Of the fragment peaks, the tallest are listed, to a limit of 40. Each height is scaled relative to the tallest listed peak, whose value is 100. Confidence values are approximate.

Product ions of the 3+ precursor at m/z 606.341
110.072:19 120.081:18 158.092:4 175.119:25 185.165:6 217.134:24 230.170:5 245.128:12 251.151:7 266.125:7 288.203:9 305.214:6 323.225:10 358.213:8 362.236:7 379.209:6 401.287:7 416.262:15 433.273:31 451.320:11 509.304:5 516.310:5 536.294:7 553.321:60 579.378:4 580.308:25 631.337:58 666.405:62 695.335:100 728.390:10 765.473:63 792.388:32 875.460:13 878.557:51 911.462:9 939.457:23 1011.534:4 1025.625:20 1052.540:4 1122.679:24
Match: [TMTpro]-GAM[Oxidation]DPFLVLHQLR (99%)
Calculated mass: 1815.9990 Da
Matched intensity: 94%
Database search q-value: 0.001
Measured neutral mass: 1816.001 Da
Order not fixed by the main ion series: none
Peak identities:
immonium H	110.072
immonium F	120.081
y1-NH3	158.092
y1	175.119
PF-CO internal	217.134
PF internal	245.128
LH internal	251.151
HQ internal	266.125
y2	288.203
intact tag	305.214
PFL internal	358.213
b1	362.236
LHQ internal	379.209
y3	416.262
b2	433.273
b3-CH4SO	516.310
y4-NH3	536.294
y4	553.321
b3	580.308
b4-CH4SO	631.337
y5	666.405
b4	695.335
y12(2+)	728.390
y6	765.473
b5	792.388
b6-CH4SO	875.460
y7	878.557
a6	911.462
b6	939.457
y8	1025.625
b7	1052.540
y9	1122.679

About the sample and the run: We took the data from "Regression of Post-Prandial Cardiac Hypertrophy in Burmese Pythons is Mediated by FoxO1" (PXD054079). Source organism: Python bivittatus. Sample details: material: heart ventricle tissue; mixed: pooled feeding timepoints (TMT multiplex). Digestion enzyme: trypsin. The data come from Q Exactive HF-X. The software merged each recognised isotope cluster into one peak at charge 1.